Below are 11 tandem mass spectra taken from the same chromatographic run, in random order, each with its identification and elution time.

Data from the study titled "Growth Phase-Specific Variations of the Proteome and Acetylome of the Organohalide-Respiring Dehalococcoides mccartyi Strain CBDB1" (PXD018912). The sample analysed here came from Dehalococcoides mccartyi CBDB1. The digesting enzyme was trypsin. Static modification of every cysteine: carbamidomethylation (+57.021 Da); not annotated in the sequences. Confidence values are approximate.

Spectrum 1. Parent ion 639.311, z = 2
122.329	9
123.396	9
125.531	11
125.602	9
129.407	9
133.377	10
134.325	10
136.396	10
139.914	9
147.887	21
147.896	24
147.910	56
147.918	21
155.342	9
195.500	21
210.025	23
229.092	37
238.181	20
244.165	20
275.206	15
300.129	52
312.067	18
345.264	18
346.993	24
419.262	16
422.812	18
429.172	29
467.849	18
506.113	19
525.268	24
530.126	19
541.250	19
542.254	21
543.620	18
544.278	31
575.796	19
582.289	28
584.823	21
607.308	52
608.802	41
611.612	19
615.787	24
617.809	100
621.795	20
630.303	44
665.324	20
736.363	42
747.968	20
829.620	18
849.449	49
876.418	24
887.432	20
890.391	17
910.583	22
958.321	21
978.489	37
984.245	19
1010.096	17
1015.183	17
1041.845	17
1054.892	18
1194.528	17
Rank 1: (+43.01)-ANAELANEM(+15.99)KK - very likely
Labelled peaks: 300.129 -> b(3), 607.308 -> prec-CH4SO++, 849.449 -> y(7), 630.303 -> prec-H2O++, 736.363 -> y(6), 229.092 -> b(2), 978.489 -> y(8), 429.172 -> b(4), 582.289 -> y(10)++, 525.268 -> y(9)++, 542.254 -> b(5), 665.324 -> y(5), 275.206 -> y(2)
Eluted at 24.3 min

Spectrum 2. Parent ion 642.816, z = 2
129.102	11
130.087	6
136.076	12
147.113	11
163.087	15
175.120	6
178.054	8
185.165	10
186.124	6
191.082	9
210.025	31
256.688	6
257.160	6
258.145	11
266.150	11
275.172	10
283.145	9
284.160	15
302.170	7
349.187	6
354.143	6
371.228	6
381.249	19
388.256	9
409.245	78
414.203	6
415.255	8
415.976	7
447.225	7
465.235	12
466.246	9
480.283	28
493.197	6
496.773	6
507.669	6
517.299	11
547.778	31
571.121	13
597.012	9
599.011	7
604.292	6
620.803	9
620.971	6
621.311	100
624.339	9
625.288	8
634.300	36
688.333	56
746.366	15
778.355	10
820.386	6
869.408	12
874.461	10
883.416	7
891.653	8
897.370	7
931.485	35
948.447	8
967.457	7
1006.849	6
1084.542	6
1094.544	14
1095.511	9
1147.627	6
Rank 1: (+43.01)-FYGKNDEIQK - very likely
Labelled peaks: 634.300 -> prec-NH3++, 931.485 -> y(8), 547.778 -> y(9)++, 163.087 -> a(1), 746.366 -> y(6), 1094.544 -> y(9), 136.076 -> imm(Y), 517.299 -> y(4), 147.113 -> y(1), 258.145 -> y(2)-NH3, 129.102 -> y(1)-H2O, 275.172 -> y(2), 874.461 -> y(7), 388.256 -> y(3), 191.082 -> b(1), 466.246 -> y(8)++, 897.370 -> b(7), 257.160 -> y(2)-H2O, 349.187 -> internal YGK, 354.143 -> b(2), 130.087 -> y(1)-NH3, 371.228 -> y(3)-NH3
Eluted at 43.7 min

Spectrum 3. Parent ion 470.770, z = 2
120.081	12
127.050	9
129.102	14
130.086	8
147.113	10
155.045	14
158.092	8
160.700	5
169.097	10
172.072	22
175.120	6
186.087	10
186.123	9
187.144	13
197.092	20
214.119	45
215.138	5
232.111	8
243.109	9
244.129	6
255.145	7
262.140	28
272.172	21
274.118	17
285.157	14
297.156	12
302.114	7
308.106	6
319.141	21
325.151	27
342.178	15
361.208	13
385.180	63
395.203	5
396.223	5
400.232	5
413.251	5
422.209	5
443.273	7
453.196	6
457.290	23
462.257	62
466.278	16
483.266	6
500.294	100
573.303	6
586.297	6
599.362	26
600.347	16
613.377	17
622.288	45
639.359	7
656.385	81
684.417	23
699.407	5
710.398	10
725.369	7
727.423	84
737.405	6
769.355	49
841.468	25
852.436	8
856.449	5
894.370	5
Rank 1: VNAGVGK(+43.01)PR - very likely
Labelled peaks: 500.294 -> y(4), 727.423 -> y(7), 656.385 -> y(6), 462.257 -> prec-NH3++, 214.119 -> b(2), 325.151 -> b(4)-NH3, 599.362 -> y(5), 841.468 -> y(8), 272.172 -> y(2), 197.092 -> b(2)-NH3, 342.178 -> b(4), 285.157 -> b(3), 710.398 -> y(7)-NH3, 186.087 -> internal NA, 243.109 -> internal NAG, 186.123 -> a(2), 158.092 -> y(1)-NH3, 443.273 -> y(3), 639.359 -> y(6)-NH3, 255.145 -> y(2)-NH3, 483.266 -> y(4)-NH3, 175.120 -> y(1)
Eluted at 21.5 min

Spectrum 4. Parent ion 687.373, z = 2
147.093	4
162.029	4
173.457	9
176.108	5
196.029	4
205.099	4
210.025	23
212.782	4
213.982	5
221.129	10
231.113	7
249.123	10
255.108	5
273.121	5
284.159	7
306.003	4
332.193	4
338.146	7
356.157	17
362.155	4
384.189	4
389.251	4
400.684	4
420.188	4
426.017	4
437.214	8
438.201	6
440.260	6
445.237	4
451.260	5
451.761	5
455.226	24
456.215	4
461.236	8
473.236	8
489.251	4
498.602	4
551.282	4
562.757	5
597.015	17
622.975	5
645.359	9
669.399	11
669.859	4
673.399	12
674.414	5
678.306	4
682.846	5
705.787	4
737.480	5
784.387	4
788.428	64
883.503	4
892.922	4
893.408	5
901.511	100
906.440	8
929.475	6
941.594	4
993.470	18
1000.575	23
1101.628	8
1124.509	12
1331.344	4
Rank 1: GNTTVIN(+0.98)GQVITR - near certain
Labelled peaks: 901.511 -> y(8), 788.428 -> y(7), 455.226 -> b(5)-H2O, 1000.575 -> y(9), 356.157 -> b(4)-H2O, 673.399 -> y(6), 1101.628 -> y(10), 473.236 -> b(5), 451.761 -> y(8)++ M+1, 451.260 -> y(8)++, 273.121 -> b(3), 255.108 -> b(3)-H2O, 883.503 -> y(8)-H2O, 389.251 -> y(3)
Eluted at 44.0 min

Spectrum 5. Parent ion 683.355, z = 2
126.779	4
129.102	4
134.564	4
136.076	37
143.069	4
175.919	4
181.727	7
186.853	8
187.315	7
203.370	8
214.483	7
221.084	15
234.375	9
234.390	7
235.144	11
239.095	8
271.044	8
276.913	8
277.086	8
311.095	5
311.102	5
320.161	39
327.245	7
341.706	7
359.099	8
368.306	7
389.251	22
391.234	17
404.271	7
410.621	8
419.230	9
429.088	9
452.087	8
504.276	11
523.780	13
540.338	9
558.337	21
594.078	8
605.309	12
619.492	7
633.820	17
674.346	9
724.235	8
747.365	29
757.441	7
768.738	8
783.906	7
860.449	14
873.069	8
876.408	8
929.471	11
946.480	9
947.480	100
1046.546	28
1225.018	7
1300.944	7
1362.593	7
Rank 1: VGYVSINEN(+0.98)NKK - very likely
Labelled peaks: 947.480 -> y(8), 320.161 -> b(3), 136.076 -> imm(Y), 747.365 -> y(6), 1046.546 -> y(9), 389.251 -> y(3), 391.234 -> a(4), 633.820 -> y(11)++, 860.449 -> y(7), 523.780 -> y(9)++, 605.309 -> y(10)++, 504.276 -> y(4), 929.471 -> y(8)-H2O, 674.346 -> prec-H2O++, 419.230 -> b(4), 129.102 -> a(2)
Eluted at 30.5 min

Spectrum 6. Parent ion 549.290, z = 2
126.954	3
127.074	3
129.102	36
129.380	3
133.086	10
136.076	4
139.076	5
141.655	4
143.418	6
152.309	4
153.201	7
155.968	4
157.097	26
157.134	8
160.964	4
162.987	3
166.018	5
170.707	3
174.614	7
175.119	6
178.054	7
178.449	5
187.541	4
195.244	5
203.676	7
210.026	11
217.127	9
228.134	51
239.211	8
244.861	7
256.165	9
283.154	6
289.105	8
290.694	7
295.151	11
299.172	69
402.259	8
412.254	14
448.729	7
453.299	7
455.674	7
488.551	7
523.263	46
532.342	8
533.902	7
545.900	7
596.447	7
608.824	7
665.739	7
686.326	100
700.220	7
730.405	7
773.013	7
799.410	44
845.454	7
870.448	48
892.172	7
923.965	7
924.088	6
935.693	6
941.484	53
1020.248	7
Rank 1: (+43.01)-IAALYGYQR - very likely
Labelled peaks: 686.326 -> y(5), 299.172 -> b(3), 941.484 -> y(8), 228.134 -> b(2), 870.448 -> y(7), 523.263 -> y(4), 799.410 -> y(6), 129.102 -> a(1), 157.097 -> b(1), 412.254 -> b(4), 256.165 -> internal AAL, 175.119 -> y(1), 136.076 -> imm(Y)
Eluted at 83.5 min

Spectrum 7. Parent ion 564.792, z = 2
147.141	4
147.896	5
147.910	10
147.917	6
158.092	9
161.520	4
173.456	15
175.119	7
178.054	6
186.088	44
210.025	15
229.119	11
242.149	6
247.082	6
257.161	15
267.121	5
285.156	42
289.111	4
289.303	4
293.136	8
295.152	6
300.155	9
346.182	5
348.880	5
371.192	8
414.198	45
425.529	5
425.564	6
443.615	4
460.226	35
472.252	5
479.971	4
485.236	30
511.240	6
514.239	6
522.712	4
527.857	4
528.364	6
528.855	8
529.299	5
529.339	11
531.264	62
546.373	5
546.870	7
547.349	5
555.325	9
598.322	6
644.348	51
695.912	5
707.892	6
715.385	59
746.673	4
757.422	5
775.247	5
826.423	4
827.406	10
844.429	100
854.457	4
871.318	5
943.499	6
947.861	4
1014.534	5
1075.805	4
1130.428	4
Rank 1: (+43.01)-AAVEALANGNR - very likely
Labelled peaks: 844.429 -> y(8), 531.264 -> y(5), 715.385 -> y(7), 644.348 -> y(6), 414.198 -> b(4), 186.088 -> b(2), 285.156 -> b(3), 460.226 -> y(4), 485.236 -> b(5), 257.161 -> a(3), 229.119 -> internal VE, 827.406 -> y(8)-NH3, 158.092 -> a(2), 300.155 -> internal AVE, 371.192 -> internal AVEA, 175.119 -> y(1), 514.239 -> y(5)-NH3, 943.499 -> y(9), 598.322 -> b(6), 1014.534 -> y(10), 346.182 -> y(3), 472.252 -> y(9)++, 826.423 -> y(8)-H2O
Eluted at 59.7 min

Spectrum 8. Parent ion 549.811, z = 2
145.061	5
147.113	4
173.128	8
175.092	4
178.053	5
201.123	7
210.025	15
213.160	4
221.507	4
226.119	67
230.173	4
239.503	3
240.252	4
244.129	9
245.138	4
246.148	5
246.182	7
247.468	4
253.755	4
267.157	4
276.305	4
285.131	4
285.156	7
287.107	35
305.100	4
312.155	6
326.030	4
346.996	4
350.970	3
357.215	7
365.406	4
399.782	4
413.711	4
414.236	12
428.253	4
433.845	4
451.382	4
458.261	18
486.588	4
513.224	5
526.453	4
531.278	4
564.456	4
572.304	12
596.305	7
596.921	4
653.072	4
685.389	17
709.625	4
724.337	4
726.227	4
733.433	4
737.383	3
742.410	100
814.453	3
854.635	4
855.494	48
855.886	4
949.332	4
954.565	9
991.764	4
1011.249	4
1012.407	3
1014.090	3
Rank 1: (+43.01)-TVLGLNPDVK - very likely
Labelled peaks: 742.410 -> y(7), 226.119 -> b(2)-H2O, 855.494 -> y(8), 458.261 -> y(4), 685.389 -> y(6), 414.236 -> b(4), 572.304 -> y(5), 954.565 -> y(9), 244.129 -> b(2), 246.182 -> y(2), 285.156 -> internal GLN, 357.215 -> b(3), 312.155 -> internal PDV, 145.061 -> b(1), 147.113 -> y(1), 428.253 -> y(8)++, 213.160 -> internal VL
Eluted at 75.8 min

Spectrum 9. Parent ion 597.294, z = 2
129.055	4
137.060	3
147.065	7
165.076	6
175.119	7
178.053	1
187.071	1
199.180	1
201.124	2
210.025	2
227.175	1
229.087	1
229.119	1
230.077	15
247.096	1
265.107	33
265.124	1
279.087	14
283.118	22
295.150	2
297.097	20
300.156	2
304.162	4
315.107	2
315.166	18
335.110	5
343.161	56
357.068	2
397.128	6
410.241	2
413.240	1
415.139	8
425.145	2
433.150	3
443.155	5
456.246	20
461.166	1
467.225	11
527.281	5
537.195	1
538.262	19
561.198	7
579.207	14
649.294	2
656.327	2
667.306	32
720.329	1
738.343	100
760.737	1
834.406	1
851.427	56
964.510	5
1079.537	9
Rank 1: (+43.01)-ADLLAEAYER - very likely
Labelled peaks: 738.343 -> y(6), 343.161 -> b(3), 851.427 -> y(7), 667.306 -> y(5), 456.246 -> b(4), 538.262 -> y(4), 315.166 -> a(3), 230.077 -> b(2), 467.225 -> y(3), 1079.537 -> y(9), 175.119 -> y(1), 527.281 -> b(5), 964.510 -> y(8), 304.162 -> y(2), 649.294 -> y(5)-H2O, 656.327 -> b(6), 201.124 -> internal DL-CO, 413.240 -> internal DLLA, 227.175 -> internal LL, 720.329 -> y(6)-H2O, 199.180 -> internal LL-CO, 834.406 -> y(7)-NH3, 229.119 -> internal DL
Eluted at 84.4 min

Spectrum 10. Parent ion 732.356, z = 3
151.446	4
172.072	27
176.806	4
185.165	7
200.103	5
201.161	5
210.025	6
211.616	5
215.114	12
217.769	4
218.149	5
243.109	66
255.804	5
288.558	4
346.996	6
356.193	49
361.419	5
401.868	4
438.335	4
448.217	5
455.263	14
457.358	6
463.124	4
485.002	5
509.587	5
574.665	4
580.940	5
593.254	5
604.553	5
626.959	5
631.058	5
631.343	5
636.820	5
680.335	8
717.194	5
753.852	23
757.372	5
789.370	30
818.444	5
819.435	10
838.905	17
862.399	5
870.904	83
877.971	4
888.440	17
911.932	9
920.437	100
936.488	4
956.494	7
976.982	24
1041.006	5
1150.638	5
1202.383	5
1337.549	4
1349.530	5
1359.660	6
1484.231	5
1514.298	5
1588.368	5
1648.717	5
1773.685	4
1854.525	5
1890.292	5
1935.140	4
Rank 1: (+43.01)-AGAIVYAM(+15.99)SSTQHTSGAQTVR - very likely
Labelled peaks: 920.437 -> y(17)++, 870.904 -> y(16)++, 243.109 -> b(3), 356.193 -> b(4), 789.370 -> y(15)++, 172.072 -> b(2), 976.982 -> y(18)++, 753.852 -> y(14)++, 838.905 -> y(16)-CH4SO++, 888.440 -> y(17)-CH4SO++, 455.263 -> b(5), 215.114 -> a(3), 819.435 -> y(8), 911.932 -> y(17)-NH3++, 680.335 -> y(13)++, 956.494 -> y(9), 1359.660 -> y(13), 757.372 -> y(15)-CH4SO++, 862.399 -> y(16)-NH3++, 1041.006 -> y(20)++, 636.820 -> y(12)++, 200.103 -> internal AQ
Eluted at 53.9 min

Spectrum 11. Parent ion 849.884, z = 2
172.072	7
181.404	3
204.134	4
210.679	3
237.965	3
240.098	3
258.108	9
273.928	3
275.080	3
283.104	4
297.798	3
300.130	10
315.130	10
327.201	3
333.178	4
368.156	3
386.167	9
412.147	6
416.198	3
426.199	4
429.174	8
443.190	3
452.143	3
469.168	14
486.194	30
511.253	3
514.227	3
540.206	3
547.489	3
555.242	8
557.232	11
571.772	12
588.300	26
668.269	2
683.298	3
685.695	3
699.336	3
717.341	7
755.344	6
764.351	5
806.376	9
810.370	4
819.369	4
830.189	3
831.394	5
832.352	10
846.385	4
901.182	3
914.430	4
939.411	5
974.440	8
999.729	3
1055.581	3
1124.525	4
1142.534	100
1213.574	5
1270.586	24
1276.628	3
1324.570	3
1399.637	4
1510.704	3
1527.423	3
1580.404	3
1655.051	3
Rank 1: (+43.01)-QQEGAPAQEEPSAEGK - very likely
Labelled peaks: 1142.534 -> y(11), 486.194 -> b(4), 588.300 -> y(6), 1270.586 -> y(13), 469.168 -> b(4)-NH3, 571.772 -> y(11)++, 557.232 -> b(5), 300.130 -> b(2), 315.130 -> internal QEG, 386.167 -> internal QEGA, 258.108 -> internal QE, 429.174 -> b(3), 555.242 -> internal PAQEE, 974.440 -> y(9), 717.341 -> y(7), 172.072 -> b(1), 755.344 -> y(15)-H2O++, 412.147 -> b(3)-NH3, 1213.574 -> y(12), 764.351 -> y(15)++, 333.178 -> y(3), 1399.637 -> y(14), 204.134 -> y(2), 1124.525 -> y(11)-H2O, 846.385 -> y(8), 283.104 -> b(2)-NH3, 426.199 -> internal PAQE, 540.206 -> b(5)-NH3, 699.336 -> y(7)-H2O, 240.098 -> internal QE-H2O
Eluted at 29.2 min